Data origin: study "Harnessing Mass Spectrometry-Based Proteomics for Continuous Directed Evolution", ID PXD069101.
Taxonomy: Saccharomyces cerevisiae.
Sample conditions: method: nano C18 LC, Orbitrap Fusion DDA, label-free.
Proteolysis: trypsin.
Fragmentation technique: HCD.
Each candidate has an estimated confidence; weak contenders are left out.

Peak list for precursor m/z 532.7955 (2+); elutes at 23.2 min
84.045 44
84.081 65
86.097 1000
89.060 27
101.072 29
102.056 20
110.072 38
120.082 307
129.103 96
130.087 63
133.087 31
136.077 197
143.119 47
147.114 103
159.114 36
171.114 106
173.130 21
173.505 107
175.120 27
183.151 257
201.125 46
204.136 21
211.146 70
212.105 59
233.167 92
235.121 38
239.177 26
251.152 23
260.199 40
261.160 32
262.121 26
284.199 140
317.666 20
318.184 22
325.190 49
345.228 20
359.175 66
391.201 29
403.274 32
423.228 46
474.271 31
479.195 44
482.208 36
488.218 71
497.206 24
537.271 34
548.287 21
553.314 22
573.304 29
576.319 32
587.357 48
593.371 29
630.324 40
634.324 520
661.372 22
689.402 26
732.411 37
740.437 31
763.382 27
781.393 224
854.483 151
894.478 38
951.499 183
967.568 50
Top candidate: LGLFPNFEK (99%)
Modifications: none | Molecular formula: C52H77N11O13 | Calculated monoisotopic mass: 1063.5702 Da | Mass error: +5.8 ppm | Matched intensity: 66% | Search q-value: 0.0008 | Protein: Heme-binding protein HMX1 (HMX1, P32339) | Residues: 177-185 | Taxon: Saccharomyces cerevisiae | Measured neutral mass: 1063.576 Da
Fragment assignments:
m/z 147.114: y_1+
m/z 423.228: y_3+
m/z 537.271: y_4+
m/z 634.324: y_5+
m/z 317.666: y_5++
m/z 781.393: y_6+
m/z 391.201: y_6++
m/z 894.478: y_7+
m/z 951.499: y_8+
m/z 171.114: b_2+
m/z 284.199: b_3+
m/z 129.103: y_1-H2O+
m/z 130.087: y_1-NH3+
m/z 763.382: y_6-H2O+
m/z 143.119: a_2+
m/z 212.105: internal PN
m/z 233.167: internal LF-CO
m/z 261.160: internal LF
m/z 262.121: internal NF
m/z 318.184: internal GLF
m/z 359.175: internal FPN
m/z 488.218: internal PNFE
m/z 84.045: Imm-E-H2O
m/z 84.081: Imm-K-NH3
m/z 86.097: Imm-L/I
m/z 102.056: Imm-E
m/z 120.082: Imm-F